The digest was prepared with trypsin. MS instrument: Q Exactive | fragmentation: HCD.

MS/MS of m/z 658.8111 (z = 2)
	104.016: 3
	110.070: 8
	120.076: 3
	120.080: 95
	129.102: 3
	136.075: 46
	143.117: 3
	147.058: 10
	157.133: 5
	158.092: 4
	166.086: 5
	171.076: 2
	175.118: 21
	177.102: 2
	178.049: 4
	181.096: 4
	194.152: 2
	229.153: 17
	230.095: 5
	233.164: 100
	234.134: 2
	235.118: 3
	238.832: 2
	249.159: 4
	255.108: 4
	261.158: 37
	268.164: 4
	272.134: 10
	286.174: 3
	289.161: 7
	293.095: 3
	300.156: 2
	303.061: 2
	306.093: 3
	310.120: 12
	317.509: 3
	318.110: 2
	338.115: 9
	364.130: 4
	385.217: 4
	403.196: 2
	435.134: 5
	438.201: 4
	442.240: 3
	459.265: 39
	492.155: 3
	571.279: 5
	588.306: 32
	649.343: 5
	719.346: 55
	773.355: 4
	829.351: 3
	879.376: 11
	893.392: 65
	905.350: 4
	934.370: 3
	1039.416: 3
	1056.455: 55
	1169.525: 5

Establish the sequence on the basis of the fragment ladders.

Precursor m/z = 658.8111, charge = 2+, neutral mass = 1315.608 Da.

Stepping through the y ions from the C-terminus, beginning from water plus a proton (19.018):
y1 175.118: +156.100 = R
y2 289.161: +114.043 = N
y4 459.265: +170.104 = possibly A + V, or G + L/I
y5 588.306: +129.041 = E
y6 719.346: +131.040 = M
y? 893.392: +174.046 = perhaps S + S
y? 1056.455: +163.063 = Y
Final y -> MH+: 260.16 = possibly F + L/I

Result: [260.16]Y[174.046]ME[170.104]NR, incomplete where a mass is shown.

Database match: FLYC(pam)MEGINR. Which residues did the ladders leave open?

260.16 Da is FL, whose residues add up to 260.152.
174.046 Da is C(pam), whose residues add up to 174.046.
170.104 Da is GI, whose residues add up to 170.106.
Its calculated mass is 1315.605 Da, and the precursor gives 1315.608.

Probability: 0.90
Marked peaks: 120.080 [Imm-F], 136.075 [Imm-Y], 158.092 [y1-17], 175.118 [y1], 233.164 [a2], 261.158 [b2], 272.134 [y2-17], 289.161 [y2], 300.156 [int(EGI)], 306.093 [int(C(pam)M)], 310.120 [int(YC(pam)-28)], 318.110 [int(MEG)], 338.115 [int(YC(pam))], 385.217 [y3-17], 435.134 [int(C(pam)ME)], 442.240 [y4-17], 459.265 [y4], 492.155 [int(C(pam)MEG)], 571.279 [y5-17], 588.306 [y5], 719.346 [y6], 893.392 [y7], 1056.455 [y8]